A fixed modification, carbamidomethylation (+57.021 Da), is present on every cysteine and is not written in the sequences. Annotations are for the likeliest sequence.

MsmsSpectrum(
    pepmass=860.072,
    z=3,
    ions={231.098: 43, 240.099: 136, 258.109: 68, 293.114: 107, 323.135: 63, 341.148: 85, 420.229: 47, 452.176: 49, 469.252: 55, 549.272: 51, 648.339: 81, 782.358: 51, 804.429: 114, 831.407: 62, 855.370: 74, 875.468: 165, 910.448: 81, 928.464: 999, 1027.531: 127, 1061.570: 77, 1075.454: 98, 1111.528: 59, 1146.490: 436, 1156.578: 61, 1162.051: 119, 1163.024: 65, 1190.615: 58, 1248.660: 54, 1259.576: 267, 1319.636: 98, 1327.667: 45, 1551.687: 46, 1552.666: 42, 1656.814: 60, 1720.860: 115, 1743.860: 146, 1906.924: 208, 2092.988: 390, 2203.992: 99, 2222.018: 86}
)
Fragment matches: 240.099 is b3-18, 258.109 is b3, 293.114 is int(YE), 469.252 is y4, 831.407 is y7, 855.370 is b8, 910.448 is y8-18, 928.464 is y8, 1027.531 is y9, 1075.454 is b10, 1146.490 is b11, 1156.578 is y10, 1259.576 is b12, 1319.636 is y11, 1551.687 is b14
Interpretation: AGEDMHTIGYAIYEVPSQFHGQK (prob. 90%)
Mods: none
Elemental formula: C115H168N30O36S
Theoretical neutral mass: 2577.1958 Da
Bond coverage: 10 of 22
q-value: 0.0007
Protein: calpain-2 (capn2a, Q5BLH5)
Organism: Danio rerio

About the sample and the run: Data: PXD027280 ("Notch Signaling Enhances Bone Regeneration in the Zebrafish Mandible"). Origin (species): Danio rerio. Sample conditions: material: regenerating mandible tissue. enzyme=trypsin. Acquired on Q Exactive HF. The peak lists were processed by MaxQuant, which moves fragments of known charge to their 1+ m/z.